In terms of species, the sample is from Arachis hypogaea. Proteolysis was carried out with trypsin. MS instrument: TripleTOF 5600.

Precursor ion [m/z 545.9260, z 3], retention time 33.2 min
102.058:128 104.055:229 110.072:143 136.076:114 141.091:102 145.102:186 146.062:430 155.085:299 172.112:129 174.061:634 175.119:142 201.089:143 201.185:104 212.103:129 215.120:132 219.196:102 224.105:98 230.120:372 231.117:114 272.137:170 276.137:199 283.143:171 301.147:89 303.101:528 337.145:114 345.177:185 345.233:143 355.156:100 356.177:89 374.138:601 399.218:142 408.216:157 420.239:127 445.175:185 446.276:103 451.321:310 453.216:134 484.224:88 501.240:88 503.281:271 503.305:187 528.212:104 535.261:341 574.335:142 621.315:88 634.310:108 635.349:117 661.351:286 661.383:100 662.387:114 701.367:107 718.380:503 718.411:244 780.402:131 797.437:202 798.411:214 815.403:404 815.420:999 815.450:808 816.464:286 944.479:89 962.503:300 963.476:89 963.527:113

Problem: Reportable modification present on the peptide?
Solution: Yes - acetylation on the N-terminus.

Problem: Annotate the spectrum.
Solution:
- y1 +R, 175.119
- y4 +TLG, 446.276
- y6 +AG, 574.335
- y7 +S, 661.351
- y8 +G, 718.380
- y9 +P, 815.450
- y9^2+, 408.216
- y10 +F, 962.503
- b1 +(ac)-M, 174.061
- b2 +E, 303.101
- b3 +A, 374.138
- b4 +A, 445.175
- y8-17, 701.367
- y9-18, 797.437
- y9-17, 798.411
- y9-18^2+, 399.218
- y10-18, 944.479
- b5-18, 528.212
- a1, 146.062
- int. EA, 201.089
- imm. M, 104.055

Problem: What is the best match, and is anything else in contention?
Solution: (ac)-MEAATQFPGSAGTLGR (0.99)

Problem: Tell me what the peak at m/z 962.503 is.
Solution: The ion at m/z 962.503 is y10, corresponding to the last 10 residues (FPGSAGTLGR), charge 1+.

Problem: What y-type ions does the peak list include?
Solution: y1, y4, y6, y7, y8, y9 and y10.

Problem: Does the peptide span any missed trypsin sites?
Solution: Missed cleavages: none.